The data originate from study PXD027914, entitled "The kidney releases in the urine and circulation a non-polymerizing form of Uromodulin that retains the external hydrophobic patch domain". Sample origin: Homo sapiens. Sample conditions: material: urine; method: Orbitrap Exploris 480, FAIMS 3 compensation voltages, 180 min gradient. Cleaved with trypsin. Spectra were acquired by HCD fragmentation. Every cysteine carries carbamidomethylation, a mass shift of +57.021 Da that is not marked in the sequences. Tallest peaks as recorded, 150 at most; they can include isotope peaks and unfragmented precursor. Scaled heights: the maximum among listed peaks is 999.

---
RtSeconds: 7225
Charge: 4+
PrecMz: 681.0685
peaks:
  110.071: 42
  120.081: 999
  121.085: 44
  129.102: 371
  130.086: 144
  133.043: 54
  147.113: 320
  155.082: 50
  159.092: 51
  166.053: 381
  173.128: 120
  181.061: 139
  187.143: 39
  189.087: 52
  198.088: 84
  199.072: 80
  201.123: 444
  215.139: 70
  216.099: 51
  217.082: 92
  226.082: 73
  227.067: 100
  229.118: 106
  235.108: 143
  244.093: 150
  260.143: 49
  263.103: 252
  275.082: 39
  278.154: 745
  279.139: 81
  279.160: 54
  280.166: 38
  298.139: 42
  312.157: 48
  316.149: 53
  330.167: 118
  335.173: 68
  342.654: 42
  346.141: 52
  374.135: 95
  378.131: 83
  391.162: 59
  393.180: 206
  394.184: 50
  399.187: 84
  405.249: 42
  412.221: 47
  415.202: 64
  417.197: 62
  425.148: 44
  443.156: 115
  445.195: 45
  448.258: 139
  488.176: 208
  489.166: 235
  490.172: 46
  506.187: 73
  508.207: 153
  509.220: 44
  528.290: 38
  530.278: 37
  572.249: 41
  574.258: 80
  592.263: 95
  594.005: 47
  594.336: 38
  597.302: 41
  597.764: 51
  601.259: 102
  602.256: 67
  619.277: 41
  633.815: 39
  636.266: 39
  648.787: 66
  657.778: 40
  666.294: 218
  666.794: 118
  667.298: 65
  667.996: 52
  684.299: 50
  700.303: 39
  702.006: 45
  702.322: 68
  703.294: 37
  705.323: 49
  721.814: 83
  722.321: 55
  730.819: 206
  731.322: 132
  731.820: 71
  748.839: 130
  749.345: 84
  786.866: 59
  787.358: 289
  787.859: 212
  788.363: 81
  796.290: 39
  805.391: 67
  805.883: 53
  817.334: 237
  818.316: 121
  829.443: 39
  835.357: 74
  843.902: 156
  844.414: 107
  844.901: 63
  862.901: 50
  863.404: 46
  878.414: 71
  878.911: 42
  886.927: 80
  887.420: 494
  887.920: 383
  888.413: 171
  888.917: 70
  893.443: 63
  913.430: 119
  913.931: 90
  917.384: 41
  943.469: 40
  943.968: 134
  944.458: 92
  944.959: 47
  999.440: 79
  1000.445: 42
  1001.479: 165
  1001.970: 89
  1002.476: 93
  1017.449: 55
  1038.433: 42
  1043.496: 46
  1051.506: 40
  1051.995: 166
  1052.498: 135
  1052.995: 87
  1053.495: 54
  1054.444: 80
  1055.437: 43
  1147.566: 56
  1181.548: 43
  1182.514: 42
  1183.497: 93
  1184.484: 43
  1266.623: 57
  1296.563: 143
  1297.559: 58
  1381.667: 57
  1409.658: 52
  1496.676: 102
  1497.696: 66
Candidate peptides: {"QDFN(+0.98)ITDISLLEHRLECGAN(+0.98)DMK": 0.99}
Formula: C114H181N31O42S2
Calculated mass: 2720.2422 Da
Bond coverage: 19 of 22
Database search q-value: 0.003
Protein match: Uromodulin (UMOD, P07911)
Position in protein: 319-341
Protein's organism: Homo sapiens
What each peak is:
110.071 imm H
120.081 imm F
121.085 imm F isotope
129.102 y1-H2O
130.086 y1-NH3
133.043 imm C(cam)
147.113 y1
173.128 int(IS-CO)
187.143 int(IT-CO)
189.087 int(TD-CO)
199.072 int(TD-H2O)
201.123 int(IS)
215.139 int(IT)
216.099 a2
217.082 int(TD)
226.082 b2-H2O
227.067 b2-NH3
229.118 int(N(+0.98)I)
235.108 int(DF-CO)
244.093 b2
260.143 y2-H2O
263.103 int(DF)
278.154 y2
279.160 y2 isotope
298.139 int(DIS-H2O)
312.157 int(N(+0.98)IT-H2O)
316.149 int(DIS)
330.167 int(N(+0.98)IT)
374.135 b3-NH3
378.131 int(DFN(+0.98))
391.162 b3
393.180 y3
394.184 y3 isotope
417.197 int(TDIS)
445.195 int(N(+0.98)ITD)
488.176 b4-H2O
489.166 b4-NH3
490.172 b4-NH3 isotope
506.187 b4
508.207 y4
597.764 y10(2+)
601.259 b5-H2O
619.277 b5
636.266 y6
657.778 y11-NH3(2+)
666.294 y11(2+)
666.794 y11(2+) isotope
667.298 y11(2+) 2nd isotope
703.294 b6-NH3
721.814 y12-H2O(2+)
722.321 y12-H2O(2+) isotope
730.819 y12(2+)
731.322 y12(2+) isotope
731.820 y12(2+) 2nd isotope
787.358 y13(2+)
787.859 y13(2+) isotope
788.363 y13(2+) 2nd isotope
796.290 y7
817.334 b7-H2O
818.316 b7-NH3
835.357 b7
843.902 y14(2+)
878.414 y15-H2O(2+)
878.911 y15-H2O(2+) isotope
887.420 y15(2+)
887.920 y15(2+) isotope
943.968 y16(2+)
1001.479 y17(2+)
1017.449 b9-H2O
1038.433 y9
1043.496 b17(2+)
1051.995 y18(2+)
1052.498 y18(2+) isotope
1052.995 y18(2+) 2nd isotope
1053.495 y18(2+) 3rd isotope